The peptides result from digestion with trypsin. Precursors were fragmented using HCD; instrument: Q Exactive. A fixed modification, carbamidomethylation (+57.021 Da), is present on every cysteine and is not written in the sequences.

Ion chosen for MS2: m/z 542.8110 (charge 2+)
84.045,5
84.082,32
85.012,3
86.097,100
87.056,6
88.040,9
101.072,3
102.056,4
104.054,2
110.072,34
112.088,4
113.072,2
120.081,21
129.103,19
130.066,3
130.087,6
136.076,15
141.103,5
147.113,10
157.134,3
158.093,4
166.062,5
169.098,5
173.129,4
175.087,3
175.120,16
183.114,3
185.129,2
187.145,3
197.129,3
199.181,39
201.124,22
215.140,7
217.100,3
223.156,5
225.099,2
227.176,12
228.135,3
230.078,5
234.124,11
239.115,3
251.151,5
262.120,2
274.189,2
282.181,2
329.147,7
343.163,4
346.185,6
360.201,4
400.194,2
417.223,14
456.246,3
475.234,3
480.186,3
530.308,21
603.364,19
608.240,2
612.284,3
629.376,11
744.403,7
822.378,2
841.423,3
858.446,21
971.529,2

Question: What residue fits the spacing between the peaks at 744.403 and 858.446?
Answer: For a gap of 114.043, the match is asparagine (N), with residue mass 114.043.

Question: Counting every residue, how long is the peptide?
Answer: Peptide length = 10 residues.

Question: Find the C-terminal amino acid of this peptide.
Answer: Arginine, R.

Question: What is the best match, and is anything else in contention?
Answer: LLNDVLAGNR
Match confidence: confident, 99%
Other candidates: none

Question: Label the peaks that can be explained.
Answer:
m/z 86.097: Imm-L/I
m/z 87.056: Imm-N
m/z 88.040: Imm-D
m/z 112.088: Imm-R-NH3
m/z 157.134: int. LA-CO
m/z 158.093: y1-NH3
m/z 175.120: y1
m/z 185.129: int. LA
m/z 199.181: a2
m/z 227.176: b2
m/z 228.135: int. LN
m/z 230.078: int. ND
m/z 329.147: int. NDV
m/z 343.163: int. LND
m/z 346.185: y3
m/z 400.194: y4-NH3
m/z 417.223: y4
m/z 456.246: b4
m/z 530.308: y5
m/z 629.376: y6
m/z 744.403: y7
m/z 841.423: y8-NH3
m/z 858.446: y8
m/z 971.529: y9

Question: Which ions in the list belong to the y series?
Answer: y1, y3, y4, y5, y6, y7, y8 and y9.